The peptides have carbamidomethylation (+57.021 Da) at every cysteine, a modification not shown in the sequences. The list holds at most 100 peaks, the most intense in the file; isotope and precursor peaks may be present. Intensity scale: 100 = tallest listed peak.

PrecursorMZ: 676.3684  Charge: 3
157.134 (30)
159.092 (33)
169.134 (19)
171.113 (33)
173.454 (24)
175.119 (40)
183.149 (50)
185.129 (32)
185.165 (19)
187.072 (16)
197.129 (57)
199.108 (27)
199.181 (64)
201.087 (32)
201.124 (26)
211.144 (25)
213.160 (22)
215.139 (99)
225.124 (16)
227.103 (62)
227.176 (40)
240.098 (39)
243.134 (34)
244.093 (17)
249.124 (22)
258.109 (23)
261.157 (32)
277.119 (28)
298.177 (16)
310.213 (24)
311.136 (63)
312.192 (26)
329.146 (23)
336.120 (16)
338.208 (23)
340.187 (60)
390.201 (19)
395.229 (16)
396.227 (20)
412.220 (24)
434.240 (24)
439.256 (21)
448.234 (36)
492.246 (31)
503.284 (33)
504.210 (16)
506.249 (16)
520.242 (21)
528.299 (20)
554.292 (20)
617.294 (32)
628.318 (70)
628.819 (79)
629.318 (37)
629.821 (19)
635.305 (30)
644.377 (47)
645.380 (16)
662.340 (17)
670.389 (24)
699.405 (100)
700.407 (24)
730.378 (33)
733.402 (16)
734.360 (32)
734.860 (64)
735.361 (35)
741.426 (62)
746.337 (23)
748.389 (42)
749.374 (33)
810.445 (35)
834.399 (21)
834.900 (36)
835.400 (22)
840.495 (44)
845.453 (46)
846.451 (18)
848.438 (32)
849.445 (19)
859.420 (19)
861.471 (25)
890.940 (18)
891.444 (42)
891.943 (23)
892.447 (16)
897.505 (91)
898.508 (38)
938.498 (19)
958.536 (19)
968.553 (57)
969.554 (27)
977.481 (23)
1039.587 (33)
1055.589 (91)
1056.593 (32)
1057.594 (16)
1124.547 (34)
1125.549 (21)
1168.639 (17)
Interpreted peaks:
m/z 434.240: y3
m/z 644.377: y5
m/z 845.453: y7
m/z 958.536: y8
m/z 1055.589: y9
m/z 528.299: y9^2
m/z 185.129: b2
m/z 520.242: b5
m/z 617.294: b6
m/z 746.337: b7
m/z 859.420: b8
m/z 157.134: a2
m/z 492.246: a5
m/z 159.092: immonium W
m/z 645.380: y5 isotope
m/z 846.451: y7 isotope
m/z 1056.593: y9 isotope
m/z 1057.594: y9 2nd isotope
Top hit: LAN(deam)GYPEIIPLSNPITWK (very likely, 85%); alternatively none of these (long shot, 15%)
Modified residues: deamidation on N3
Theoretical neutral mass: 2026.0775 Da
Intensity explained: 17%
Bonds covered: 10 of 17
Organism: Fusobacterium nucleatum
Precursor neutral mass: 2026.083 Da
Order not fixed by the main ion series: L1-A2, N3-Y5, S12-N13, P14-I15, T16-K18

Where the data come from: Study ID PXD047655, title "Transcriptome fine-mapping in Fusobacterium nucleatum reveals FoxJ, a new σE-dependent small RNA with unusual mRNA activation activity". Species sampled: Fusobacterium nucleatum subsp. nucleatum ATCC 23726. The digestion used trypsin. Spectra were acquired by HCD fragmentation; the instrument was Orbitrap Fusion.